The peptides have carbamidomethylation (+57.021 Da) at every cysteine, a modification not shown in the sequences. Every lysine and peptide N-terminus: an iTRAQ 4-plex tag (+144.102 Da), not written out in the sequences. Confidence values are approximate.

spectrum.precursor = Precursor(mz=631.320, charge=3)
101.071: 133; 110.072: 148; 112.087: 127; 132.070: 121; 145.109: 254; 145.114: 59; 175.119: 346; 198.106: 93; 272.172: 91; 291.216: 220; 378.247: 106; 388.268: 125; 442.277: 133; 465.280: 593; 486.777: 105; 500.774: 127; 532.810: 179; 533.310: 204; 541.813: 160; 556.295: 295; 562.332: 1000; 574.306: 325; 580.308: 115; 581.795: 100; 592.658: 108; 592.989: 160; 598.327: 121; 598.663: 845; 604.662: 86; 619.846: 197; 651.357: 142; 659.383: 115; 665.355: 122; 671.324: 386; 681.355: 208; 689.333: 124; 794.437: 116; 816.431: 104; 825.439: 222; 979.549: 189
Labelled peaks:
- 291.216: y1
- 378.247: y2
- 465.280: y3
- 580.308: y4
- 681.355: y5
- 794.437: y6
- 562.332: y8 2+
- 619.846: y9 2+
- 556.295: b4-H3PO4
- 671.324: b5-H3PO4
- 500.774: b7-H3PO4 2+
- 665.355: b10-H3PO4 2+
- 598.663: precursor-H3PO4 3+
- 112.087: imm R-NH3
- 145.109: tag ion
Top hit: RAS(ph)DDGKLTDSSK [confident, 99%]
PTMs: phosphorylation on S3
Monoisotopic mass: 1890.9414 Da
Intensity explained: 56%
Source protein: RAF proto-oncogene serine/threonine-protein kinase (Raf1, Q99N57)
Measured neutral mass: 1890.938 Da
Residues the ladder does not order: R1-D4, G6-K7

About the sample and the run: The sample is from Mus musculus. Sample details: material: primary astrocytes; extract: singly phosphorylated peptides; fraction: 2. The protease here was trypsin. Note that the instrument was Q Exactive.